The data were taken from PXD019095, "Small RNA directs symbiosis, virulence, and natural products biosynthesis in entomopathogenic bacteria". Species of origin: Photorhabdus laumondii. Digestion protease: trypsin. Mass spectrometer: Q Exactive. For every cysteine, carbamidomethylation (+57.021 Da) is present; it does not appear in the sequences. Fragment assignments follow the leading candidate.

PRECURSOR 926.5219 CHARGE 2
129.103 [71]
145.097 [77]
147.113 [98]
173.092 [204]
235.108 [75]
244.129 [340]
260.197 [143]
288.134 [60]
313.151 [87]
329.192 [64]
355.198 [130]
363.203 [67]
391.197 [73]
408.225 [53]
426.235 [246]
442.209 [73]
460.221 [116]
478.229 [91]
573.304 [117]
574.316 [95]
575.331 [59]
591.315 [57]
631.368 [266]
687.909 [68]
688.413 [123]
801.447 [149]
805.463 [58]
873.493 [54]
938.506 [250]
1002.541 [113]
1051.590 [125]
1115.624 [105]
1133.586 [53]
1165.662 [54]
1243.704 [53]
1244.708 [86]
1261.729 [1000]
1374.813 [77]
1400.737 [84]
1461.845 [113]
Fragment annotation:
m/z 129.103: y1-H2O+
m/z 145.097: a2+
m/z 147.113: y1+
m/z 173.092: b2+
m/z 235.108: internal FS
m/z 244.129: b3+
m/z 260.197: y2+
m/z 363.203: a4+
m/z 391.197: b4+
m/z 460.221: b5-H2O+
m/z 478.229: b5+
m/z 573.304: b6-H2O+
m/z 574.316: y5+
m/z 575.331: internal PLLHN
m/z 591.315: b6+
m/z 631.368: y11++
m/z 687.909: y12++
m/z 688.413: internal PLLHNI
m/z 801.447: b8+
m/z 938.506: y8+
m/z 1051.590: b10+
m/z 1244.708: y11-NH3+
m/z 1261.729: y11+
m/z 1374.813: y12+
m/z 1461.845: y13+
First choice: TAAFSLPLLHNINAELK
Match confidence: confident
Modifications: none
Formula: C85H138N22O24
Monoisotopic mass: 1851.0254 Da
Bonds covered: 11 of 16
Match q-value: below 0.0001
Source protein: ATP-dependent RNA helicase DeaD (deaD, A0A6L9JST2)
Residues: 58-74
Organism: Photorhabdus laumondii
Measured neutral mass: 1851.029 Da
Order not fixed by the main ion series: T1-A2, P7-L8, N11-I12, N13-E15